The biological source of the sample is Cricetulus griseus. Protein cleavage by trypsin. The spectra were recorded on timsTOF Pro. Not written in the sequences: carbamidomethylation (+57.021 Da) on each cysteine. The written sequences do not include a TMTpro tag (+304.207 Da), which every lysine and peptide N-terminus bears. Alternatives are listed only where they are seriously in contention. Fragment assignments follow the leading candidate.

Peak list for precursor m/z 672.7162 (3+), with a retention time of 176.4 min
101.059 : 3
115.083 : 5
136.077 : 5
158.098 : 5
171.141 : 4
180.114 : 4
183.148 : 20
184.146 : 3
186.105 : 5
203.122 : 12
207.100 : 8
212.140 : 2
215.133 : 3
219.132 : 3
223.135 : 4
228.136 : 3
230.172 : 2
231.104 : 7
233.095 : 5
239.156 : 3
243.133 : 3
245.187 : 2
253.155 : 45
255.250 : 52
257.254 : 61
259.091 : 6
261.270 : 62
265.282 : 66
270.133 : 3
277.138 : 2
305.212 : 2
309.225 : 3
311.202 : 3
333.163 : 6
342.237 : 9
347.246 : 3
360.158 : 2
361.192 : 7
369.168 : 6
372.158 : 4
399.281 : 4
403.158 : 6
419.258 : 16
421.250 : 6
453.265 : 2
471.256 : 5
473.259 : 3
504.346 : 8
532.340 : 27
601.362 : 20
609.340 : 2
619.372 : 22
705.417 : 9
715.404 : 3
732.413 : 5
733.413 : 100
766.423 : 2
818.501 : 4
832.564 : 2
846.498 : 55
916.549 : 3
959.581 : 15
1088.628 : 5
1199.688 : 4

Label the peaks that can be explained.
y2 (245.19); y3 (342.24); b2 (419.26); b3 (532.34); b4 (619.37); b5 (733.41); b6 (846.50); b7 (959.58); b8 (1088.63); y4-NH3 (453.27); b4-H2O (601.36); b5-H2O (715.40); a3 (504.35); a5 (705.42); a6 (818.50); internal EMV (360.16); cleaved tag (305.21)

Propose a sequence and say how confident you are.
{"GGISNILEEMVVQPLL": "99%"}

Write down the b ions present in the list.
b2, b3, b4, b5, b6, b7 and b8.